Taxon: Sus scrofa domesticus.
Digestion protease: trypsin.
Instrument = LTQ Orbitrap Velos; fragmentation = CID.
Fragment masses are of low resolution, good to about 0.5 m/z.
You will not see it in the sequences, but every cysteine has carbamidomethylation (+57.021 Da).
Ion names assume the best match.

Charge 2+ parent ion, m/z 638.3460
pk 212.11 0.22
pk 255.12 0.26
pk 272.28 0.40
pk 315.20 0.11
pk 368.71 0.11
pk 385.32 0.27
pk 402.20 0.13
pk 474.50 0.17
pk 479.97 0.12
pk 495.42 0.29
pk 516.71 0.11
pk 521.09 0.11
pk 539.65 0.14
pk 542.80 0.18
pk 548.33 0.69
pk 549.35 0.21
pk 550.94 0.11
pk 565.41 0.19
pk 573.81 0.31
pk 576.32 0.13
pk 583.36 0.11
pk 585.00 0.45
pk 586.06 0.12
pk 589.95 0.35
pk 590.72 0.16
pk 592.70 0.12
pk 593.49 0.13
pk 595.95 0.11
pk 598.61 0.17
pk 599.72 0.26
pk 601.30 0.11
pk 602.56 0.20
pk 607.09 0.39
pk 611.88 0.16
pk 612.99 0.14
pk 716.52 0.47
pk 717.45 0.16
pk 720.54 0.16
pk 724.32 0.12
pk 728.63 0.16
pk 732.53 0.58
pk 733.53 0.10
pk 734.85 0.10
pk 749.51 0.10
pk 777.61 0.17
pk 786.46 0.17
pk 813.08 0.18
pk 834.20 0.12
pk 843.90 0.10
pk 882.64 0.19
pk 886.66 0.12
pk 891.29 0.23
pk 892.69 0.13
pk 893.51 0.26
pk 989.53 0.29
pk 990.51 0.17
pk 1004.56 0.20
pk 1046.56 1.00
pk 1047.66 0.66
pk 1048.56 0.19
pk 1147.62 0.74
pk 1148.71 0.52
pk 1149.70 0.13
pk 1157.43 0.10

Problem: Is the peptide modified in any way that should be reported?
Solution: Negative.

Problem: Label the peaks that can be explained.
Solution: 272.28 y2 +PR, 385.32 y3 +L, 548.33 y4 +Y, 732.53 y6 +LA, 989.53 y8 +PC, 495.42 y8++, 1046.56 y9 +G, 1147.62 y10 +T, 1004.56 b9, 255.12 y2-NH3, 212.11 b2-H2O, 549.35 y4 M+1, 733.53 y6 M+1, 990.51 y8 M+1, 1047.66 y9 M+1, 1148.71 y10 M+1

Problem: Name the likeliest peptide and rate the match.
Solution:
  KTGPCLAYLPR [confident, 99%]

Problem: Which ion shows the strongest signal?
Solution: m/z 1046.56: y9, the last 9 residues (GPCLAYLPR), charge 1+.

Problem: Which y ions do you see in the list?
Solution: y2, y3, y4, y6, y8, y9 and y10.

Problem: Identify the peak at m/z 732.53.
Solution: Assignment for m/z 732.53: y6, i.e. the last 6 residues (LAYLPR), charge 1+.

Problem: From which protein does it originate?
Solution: Pancreatic trypsin inhibitor (PTI, A0A8D0PCG2), residues 139 to 149 (other genes whose proteins hold it: 6).